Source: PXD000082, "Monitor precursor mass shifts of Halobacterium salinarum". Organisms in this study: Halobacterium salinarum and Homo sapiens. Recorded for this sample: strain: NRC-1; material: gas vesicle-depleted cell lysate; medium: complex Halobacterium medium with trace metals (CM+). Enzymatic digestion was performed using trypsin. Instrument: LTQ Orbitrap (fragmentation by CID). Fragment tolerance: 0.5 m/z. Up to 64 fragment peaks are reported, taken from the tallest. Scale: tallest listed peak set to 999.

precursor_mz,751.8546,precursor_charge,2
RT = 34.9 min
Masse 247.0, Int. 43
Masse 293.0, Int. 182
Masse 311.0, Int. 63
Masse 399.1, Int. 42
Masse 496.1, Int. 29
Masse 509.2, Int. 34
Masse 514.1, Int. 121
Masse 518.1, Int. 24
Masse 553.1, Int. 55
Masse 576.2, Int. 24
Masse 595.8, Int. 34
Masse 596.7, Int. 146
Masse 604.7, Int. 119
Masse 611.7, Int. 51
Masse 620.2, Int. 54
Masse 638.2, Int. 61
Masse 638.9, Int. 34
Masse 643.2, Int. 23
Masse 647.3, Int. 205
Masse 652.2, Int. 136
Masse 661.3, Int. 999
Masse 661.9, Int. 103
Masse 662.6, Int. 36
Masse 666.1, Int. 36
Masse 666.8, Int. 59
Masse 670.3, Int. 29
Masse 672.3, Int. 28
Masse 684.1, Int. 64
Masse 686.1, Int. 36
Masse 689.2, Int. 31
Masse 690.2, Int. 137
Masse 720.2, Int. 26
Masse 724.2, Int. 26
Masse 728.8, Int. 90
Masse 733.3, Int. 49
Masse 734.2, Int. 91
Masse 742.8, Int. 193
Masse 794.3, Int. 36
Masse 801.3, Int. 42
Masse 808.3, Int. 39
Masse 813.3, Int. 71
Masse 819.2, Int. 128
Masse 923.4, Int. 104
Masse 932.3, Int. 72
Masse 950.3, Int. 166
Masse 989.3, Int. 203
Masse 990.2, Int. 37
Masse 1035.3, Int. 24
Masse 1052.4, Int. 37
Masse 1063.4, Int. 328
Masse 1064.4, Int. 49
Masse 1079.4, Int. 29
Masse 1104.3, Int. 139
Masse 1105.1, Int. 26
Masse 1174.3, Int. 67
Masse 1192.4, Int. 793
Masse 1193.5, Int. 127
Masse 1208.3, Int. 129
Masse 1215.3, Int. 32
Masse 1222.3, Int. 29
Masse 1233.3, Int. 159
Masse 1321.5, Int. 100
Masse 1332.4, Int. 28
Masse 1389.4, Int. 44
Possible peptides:
  IGVEDGLEHIEEY | 99%
Monoisotopic mass: 1501.6937 Da; Error: +0.7 ppm; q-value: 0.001; From protein: HEAT-PBS family protein (VNG_0782H, Q9HRA8); Residues: 294-306; Precursor neutral mass: 1501.695 Da; Specificity: one end was not made by the enzyme; Order taken from the database: G6-L7
Ions assigned:
Masse 247.0, Int. 43 "n/a"
Masse 293.0, Int. 182 "y_2-18"
Masse 311.0, Int. 63 "y_2"
Masse 399.1, Int. 42 "b_4"
Masse 496.1, Int. 29 "b_5-18"
Masse 509.2, Int. 34 "n/a"
Masse 514.1, Int. 121 "b_5"
Masse 518.1, Int. 24 "n/a"
Masse 553.1, Int. 55 "n/a"
Masse 576.2, Int. 24 "n/a"
Masse 595.8, Int. 34 "n/a"
Masse 596.7, Int. 146 "b_11^2+"
Masse 604.7, Int. 119 "n/a"
Masse 611.7, Int. 51 "n/a"
Masse 620.2, Int. 54 "n/a"
Masse 638.2, Int. 61 "n/a"
Masse 638.9, Int. 34 "n/a"
Masse 643.2, Int. 23 "n/a"
Masse 647.3, Int. 205 "n/a"
Masse 652.2, Int. 136 "b_12-18^2+"
Masse 661.3, Int. 999 "b_12^2+"
Masse 661.9, Int. 103 "n/a"
Masse 662.6, Int. 36 "n/a"
Masse 666.1, Int. 36 "b_7-18"
Masse 666.8, Int. 59 "y_11^2+"
Masse 670.3, Int. 29 "n/a"
Masse 672.3, Int. 28 "n/a"
Masse 684.1, Int. 64 "b_7"
Masse 686.1, Int. 36 "n/a"
Masse 689.2, Int. 31 "n/a"
Masse 690.2, Int. 137 "y_5"
Masse 720.2, Int. 26 "n/a"
Masse 724.2, Int. 26 "n/a"
Masse 728.8, Int. 90 "n/a"
Masse 733.3, Int. 49 "n/a"
Masse 734.2, Int. 91 "n/a"
Masse 742.8, Int. 193 "parent-18^2+"
Masse 794.3, Int. 36 "n/a"
Masse 801.3, Int. 42 "y_6-18"
Masse 808.3, Int. 39 "n/a"
Masse 813.3, Int. 71 "b_8"
Masse 819.2, Int. 128 "y_6"
Masse 923.4, Int. 104 "n/a"
Masse 932.3, Int. 72 "n/a"
Masse 950.3, Int. 166 "b_9"
Masse 989.3, Int. 203 "y_8"
Masse 990.2, Int. 37 "y_8 isotope"
Masse 1035.3, Int. 24 "n/a"
Masse 1052.4, Int. 37 "n/a"
Masse 1063.4, Int. 328 "b_10"
Masse 1064.4, Int. 49 "b_10 isotope"
Masse 1079.4, Int. 29 "n/a"
Masse 1104.3, Int. 139 "y_9"
Masse 1105.1, Int. 26 "y_9 isotope"
Masse 1174.3, Int. 67 "n/a"
Masse 1192.4, Int. 793 "b_11"
Masse 1193.5, Int. 127 "b_11 isotope"
Masse 1208.3, Int. 129 "n/a"
Masse 1215.3, Int. 32 "y_10-18"
Masse 1222.3, Int. 29 "n/a"
Masse 1233.3, Int. 159 "y_10"
Masse 1321.5, Int. 100 "b_12"
Masse 1332.4, Int. 28 "y_11"
Masse 1389.4, Int. 44 "y_12"